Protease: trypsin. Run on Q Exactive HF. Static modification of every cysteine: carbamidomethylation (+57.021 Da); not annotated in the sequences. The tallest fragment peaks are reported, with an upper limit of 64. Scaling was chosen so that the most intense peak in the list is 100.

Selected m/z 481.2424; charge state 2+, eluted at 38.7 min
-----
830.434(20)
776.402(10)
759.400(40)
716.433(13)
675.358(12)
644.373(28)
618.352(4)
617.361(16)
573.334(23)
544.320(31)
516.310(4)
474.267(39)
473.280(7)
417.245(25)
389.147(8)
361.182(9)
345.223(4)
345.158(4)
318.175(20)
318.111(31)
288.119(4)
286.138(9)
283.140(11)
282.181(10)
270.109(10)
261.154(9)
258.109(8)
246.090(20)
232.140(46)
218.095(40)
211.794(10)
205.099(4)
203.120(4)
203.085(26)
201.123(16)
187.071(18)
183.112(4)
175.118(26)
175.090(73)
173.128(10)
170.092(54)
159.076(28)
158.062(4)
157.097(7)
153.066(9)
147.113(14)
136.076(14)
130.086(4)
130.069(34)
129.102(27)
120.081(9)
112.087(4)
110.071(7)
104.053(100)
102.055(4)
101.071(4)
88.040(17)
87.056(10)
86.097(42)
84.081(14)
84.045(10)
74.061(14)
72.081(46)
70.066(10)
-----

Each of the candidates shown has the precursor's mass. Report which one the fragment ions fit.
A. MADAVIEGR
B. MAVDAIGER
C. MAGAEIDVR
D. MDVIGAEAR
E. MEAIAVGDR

A: MADAVIEGR. Count of matched b and y ions: 11 for A, 6 for B, 4 for C, 2 for D and 2 for E.

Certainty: secure, 99%
Assigned peaks: 104.05: immonium M | 175.09: a_2 | 72.08: immonium V | 232.14: y_2 | 86.10: immonium L/I | 759.40: y_7 | 474.27: y_4 | 318.11: b_3 | 644.37: y_6 | 159.08: int AD-CO | 203.09: b_2 | 175.12: y_1 | 573.33: y_5 | 830.43: y_8 | 187.07: int AD | 88.04: immonium D | 84.05: immonium E-H2O | 361.18: y_3 | 286.14: int DAV | 389.15: b_4 | 258.11: int ADA | 102.06: immonium E | 112.09: immonium R-NH3